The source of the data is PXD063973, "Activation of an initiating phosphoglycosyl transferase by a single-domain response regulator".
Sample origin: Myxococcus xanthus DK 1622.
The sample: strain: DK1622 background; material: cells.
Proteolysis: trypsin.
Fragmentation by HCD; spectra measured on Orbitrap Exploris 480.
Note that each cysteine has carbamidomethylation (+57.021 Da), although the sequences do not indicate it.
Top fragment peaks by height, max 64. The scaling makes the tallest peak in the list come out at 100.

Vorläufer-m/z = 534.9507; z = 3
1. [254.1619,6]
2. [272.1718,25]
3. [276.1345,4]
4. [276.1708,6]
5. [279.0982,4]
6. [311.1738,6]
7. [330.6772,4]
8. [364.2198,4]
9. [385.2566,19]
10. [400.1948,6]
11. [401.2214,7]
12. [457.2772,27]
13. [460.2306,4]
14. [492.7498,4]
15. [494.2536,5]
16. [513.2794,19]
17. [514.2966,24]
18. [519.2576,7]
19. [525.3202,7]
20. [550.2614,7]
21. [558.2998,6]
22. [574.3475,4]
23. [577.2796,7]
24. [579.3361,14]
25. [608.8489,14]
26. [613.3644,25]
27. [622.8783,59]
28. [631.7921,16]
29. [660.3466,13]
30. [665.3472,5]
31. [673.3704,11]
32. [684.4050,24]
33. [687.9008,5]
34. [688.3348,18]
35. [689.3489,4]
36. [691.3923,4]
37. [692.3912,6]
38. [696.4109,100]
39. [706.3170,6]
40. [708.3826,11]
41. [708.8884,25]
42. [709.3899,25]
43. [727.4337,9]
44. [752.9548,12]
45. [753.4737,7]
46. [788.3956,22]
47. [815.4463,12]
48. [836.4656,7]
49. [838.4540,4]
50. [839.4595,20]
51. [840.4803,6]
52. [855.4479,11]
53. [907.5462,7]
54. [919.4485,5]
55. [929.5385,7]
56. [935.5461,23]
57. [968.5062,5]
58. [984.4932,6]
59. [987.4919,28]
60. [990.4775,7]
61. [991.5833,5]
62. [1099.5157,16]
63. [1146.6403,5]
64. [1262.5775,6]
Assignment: RNEIFQMAVLEPR
Probability correct: 0.99
Modifications: none
Formula: C70H115N21O20S
Error: -2.8 ppm
Bond coverage: 8 of 12
Protein match: FeS assembly ATPase SufC (sufC, Q1DD59)
Residues whose order the peaks leave open: R1-E3, L10-E11, P12-R13
Marked peaks: y2-H2O at 254.16, y2 at 272.17, b5 2+ at 330.68, b3 at 400.19, b7 2+ at 460.23, b4 at 513.28, y4 at 514.30, y5 at 613.36, b5 at 660.35, y6 at 684.41, y7 at 815.45, b7 at 919.45, b8 at 990.48